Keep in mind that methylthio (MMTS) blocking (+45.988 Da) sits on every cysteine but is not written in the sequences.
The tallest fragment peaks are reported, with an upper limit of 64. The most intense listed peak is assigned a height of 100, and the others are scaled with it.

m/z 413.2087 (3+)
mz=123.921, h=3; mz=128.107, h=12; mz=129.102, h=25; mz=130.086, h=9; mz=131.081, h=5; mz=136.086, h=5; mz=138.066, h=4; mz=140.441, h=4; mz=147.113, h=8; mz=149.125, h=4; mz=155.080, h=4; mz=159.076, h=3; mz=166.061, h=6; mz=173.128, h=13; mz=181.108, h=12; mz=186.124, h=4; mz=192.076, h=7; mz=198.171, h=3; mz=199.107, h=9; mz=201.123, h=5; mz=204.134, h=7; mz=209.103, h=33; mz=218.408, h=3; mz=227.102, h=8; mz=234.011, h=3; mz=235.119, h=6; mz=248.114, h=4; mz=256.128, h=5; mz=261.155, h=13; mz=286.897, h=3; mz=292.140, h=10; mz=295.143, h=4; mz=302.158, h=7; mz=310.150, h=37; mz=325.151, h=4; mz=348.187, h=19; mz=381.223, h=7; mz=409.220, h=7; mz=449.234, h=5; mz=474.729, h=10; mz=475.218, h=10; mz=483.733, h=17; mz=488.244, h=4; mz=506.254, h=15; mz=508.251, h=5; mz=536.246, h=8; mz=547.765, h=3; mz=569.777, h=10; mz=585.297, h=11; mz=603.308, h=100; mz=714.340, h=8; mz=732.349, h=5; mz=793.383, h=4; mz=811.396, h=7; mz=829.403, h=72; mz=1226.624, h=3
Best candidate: VTAHPEPGTSGGK
Confidence: 0.99
Other possibilities: none close
Chemical formula: C52H84N16O19; Monoisotopic mass: 1236.6099 Da; Precursor mass error: -4.5 ppm; Matched intensity: 85%; Bond coverage: 12 of 12; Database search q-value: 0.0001; Observed mass: 1236.604 Da; Residues whose order the peaks leave open: none
Ions assigned: 129.102 [y1-H2O]; 130.086 [y1-NH3]; 131.081 [y3++]; 147.113 [y1]; 155.080 [PG internal]; 159.076 [GT internal]; 173.128 [a2]; 181.108 [AH-CO internal]; 186.124 [y2-H2O]; 199.107 [PE-CO internal]; 201.123 [b2]; 204.134 [y2]; 209.103 [AH internal]; 227.102 [PE internal]; 235.119 [HP internal]; 256.128 [PGT internal]; 261.155 [y3]; 292.140 [TAH-H2O internal]; 302.158 [y7++]; 310.150 [TAH internal]; 348.187 [y4]; 381.223 [a4]; 409.220 [b4]; 449.234 [y5]; 474.729 [y10-H2O++]; 475.218 [y10-NH3++]; 483.733 [y10++]; 488.244 [y6-H2O]; 506.254 [y6]; 569.777 [y12++]; 585.297 [y7-H2O]; 603.308 [y7]; 714.340 [y8-H2O]; 732.349 [y8]; 811.396 [y9-H2O]; 829.403 [y9]

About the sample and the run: The analysed material came from Marchantia polymorpha. Digest: trypsin. Acquisition: HCD on Orbitrap Exploris 480.